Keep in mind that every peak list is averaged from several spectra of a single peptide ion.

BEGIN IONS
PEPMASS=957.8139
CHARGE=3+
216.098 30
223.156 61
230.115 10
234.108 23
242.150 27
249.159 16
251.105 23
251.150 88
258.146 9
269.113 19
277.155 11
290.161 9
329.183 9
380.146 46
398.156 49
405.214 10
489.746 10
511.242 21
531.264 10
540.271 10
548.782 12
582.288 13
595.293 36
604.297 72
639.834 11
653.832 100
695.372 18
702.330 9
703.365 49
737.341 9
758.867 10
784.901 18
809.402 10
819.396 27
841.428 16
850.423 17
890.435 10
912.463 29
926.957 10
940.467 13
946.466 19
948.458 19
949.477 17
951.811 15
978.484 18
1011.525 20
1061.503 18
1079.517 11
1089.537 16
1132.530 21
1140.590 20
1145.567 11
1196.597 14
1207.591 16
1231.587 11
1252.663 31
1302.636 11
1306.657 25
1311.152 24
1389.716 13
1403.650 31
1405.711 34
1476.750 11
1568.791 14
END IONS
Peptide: HLTETLGTDNLAESHLQVANELFYR (confidence 0.90)
Modifications: none; Elemental formula: C126H195N35O42; Theoretical neutral mass: 2870.4199 Da; Matched intensity: 25%; Bonds covered: 9 of 24; From protein: Isocitrate dehydrogenase kinase/phosphatase (aceK, P11071); Protein positions: 179-203; Species: Escherichia coli; Order taken from the database: H1-L2, T3-T5, G7-E13, L16-Q17, N20-R25
Labelled peaks:
841.428: y6
912.463: y7
1011.525: y8
1252.663: y10
1389.716: y11
1476.750: y12
1145.567: y20++
1311.152: y23++
251.150: b2
582.288: b5
695.372: b6
1302.636: y23-NH3++
223.156: a2
951.811: p-H2O+++

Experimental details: The material is from Escherichia coli. The peptide ions were fragmented by HCD.